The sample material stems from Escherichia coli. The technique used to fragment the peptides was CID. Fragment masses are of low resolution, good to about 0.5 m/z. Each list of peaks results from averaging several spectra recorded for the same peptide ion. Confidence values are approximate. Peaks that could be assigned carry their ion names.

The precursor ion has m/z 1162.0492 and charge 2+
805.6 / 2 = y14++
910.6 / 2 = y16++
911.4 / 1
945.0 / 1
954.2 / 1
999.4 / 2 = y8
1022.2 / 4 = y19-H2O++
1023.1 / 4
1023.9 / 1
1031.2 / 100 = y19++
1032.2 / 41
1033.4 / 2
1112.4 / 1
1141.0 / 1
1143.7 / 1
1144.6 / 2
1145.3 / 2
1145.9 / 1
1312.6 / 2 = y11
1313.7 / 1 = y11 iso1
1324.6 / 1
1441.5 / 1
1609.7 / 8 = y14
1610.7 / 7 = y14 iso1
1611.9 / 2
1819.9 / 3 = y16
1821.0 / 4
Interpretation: YVPGSPLPAEAELC[Carbamidomethyl]EEFATSR [good]
Intensity explained: 66%; Species: Escherichia coli